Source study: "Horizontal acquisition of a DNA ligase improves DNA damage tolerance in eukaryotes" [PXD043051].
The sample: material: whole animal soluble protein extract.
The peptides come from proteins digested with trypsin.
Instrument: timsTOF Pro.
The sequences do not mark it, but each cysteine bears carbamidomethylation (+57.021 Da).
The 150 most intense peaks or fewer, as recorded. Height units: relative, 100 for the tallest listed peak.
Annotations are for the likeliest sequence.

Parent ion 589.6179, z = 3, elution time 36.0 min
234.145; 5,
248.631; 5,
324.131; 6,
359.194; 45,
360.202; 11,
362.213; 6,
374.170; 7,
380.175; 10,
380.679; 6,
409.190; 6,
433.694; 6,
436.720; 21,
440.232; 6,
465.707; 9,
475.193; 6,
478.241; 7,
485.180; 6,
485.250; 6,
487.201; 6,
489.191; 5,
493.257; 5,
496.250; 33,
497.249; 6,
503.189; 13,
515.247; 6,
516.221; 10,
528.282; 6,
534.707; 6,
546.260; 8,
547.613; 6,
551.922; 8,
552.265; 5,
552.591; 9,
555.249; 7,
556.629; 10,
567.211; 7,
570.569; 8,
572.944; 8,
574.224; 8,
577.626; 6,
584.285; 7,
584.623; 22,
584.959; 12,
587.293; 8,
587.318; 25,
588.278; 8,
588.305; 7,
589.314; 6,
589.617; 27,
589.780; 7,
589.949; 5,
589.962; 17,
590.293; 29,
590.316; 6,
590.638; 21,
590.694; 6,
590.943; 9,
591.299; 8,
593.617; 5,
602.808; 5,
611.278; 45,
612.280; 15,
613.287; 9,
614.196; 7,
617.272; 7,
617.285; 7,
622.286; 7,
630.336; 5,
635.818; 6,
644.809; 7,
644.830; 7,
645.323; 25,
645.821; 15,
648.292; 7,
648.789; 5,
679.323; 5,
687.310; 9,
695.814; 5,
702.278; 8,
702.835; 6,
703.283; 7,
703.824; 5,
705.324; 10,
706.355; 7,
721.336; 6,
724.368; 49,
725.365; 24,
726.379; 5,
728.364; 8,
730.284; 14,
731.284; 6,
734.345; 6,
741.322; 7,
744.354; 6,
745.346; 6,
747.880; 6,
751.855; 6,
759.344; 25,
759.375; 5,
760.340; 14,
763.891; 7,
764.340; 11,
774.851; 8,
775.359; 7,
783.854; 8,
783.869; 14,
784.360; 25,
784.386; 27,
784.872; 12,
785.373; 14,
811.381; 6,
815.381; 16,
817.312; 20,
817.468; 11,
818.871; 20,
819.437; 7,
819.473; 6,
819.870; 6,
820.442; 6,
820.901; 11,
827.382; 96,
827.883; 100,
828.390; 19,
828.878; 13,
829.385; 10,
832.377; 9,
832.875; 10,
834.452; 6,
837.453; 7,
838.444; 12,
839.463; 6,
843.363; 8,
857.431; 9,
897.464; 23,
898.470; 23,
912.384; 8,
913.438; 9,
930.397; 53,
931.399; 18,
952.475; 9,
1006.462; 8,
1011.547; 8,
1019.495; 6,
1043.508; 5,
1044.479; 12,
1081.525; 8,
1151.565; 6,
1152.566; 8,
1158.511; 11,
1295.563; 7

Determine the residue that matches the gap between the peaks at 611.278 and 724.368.
The match is leucine or isoleucine (L/I): gap 113.090, residue mass 113.084.

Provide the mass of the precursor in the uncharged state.
1765.832 Da, which is the difference m/z − 1.00728 multiplied by 3.

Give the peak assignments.
248.631,y4++
324.131,internal-DHA
359.194,y3+
465.707,b8++
478.241,y4-H2O+
496.250,y4+
497.249,y4+ M+1
503.189,internal-SYDH
551.922,y14+++
589.617,precursor+++
589.949,precursor+++ M+1
611.278,y5+
612.280,y5+ M+1
613.287,y5+ M+2
635.818,y11-H2O++
644.809,y11++
687.310,b6+
695.814,b12-H2O++
706.355,y6-H2O+
724.368,y6+
725.365,y6+ M+1
744.354,b13-H2O++
774.851,y13-H2O++
775.359,y13-H2O++ M+1
783.869,y13++
815.381,b7+
818.871,y14-NH3++
819.437,y7-H2O+
820.442,y7-H2O+ M+1
827.382,y14++
827.883,y14++ M+1
828.390,y14++ M+2
837.453,y7+
912.384,b8-H2O+
930.397,b8+
931.399,b8+ M+1
952.475,y8+
1151.565,y10+
1152.566,y10+ M+1

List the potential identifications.
LSYDHAQDIIDHPDK, firm